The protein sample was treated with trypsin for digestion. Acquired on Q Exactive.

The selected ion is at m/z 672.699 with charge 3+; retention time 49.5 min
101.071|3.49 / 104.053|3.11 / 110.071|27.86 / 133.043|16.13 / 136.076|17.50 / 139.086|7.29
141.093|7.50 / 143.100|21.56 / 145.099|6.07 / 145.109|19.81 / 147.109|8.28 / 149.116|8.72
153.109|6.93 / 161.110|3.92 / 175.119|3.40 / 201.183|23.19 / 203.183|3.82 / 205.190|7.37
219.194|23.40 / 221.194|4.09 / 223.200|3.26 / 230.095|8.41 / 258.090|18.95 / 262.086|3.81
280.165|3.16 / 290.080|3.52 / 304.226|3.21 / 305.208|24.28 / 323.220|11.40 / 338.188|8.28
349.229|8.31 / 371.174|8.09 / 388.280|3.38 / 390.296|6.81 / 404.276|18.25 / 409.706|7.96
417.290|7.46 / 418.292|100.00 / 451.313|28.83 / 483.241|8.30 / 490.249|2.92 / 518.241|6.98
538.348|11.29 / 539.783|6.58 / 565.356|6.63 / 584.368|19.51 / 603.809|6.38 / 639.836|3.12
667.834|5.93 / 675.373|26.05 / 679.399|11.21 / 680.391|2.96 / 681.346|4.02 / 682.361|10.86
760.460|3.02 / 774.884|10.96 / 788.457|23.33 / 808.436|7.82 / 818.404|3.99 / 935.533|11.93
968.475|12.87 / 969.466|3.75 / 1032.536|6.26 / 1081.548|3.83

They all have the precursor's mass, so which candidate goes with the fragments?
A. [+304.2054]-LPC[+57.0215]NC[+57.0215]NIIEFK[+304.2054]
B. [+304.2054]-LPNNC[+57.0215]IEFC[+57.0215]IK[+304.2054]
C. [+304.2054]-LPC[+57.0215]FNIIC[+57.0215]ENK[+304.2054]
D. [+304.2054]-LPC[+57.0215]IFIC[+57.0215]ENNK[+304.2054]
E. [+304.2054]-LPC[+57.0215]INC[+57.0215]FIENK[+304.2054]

Answer: D ([+304.2054]-LPC[+57.0215]IFIC[+57.0215]ENNK[+304.2054]).

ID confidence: very high, 99%
Ion assignments: imm(C(cam)) 133.043 | intact tag 305.208 | PC[+57.0215]I internal 371.174 | a1 390.296 | b1 418.292 | y1 451.313 | PC[+57.0215]IF internal 518.241 | y2 565.356 | b3 675.373 | y3 679.399 | a4 760.460 | b4 788.457 | y4 808.436 | b5 935.533 | y5 968.475 | y6 1081.548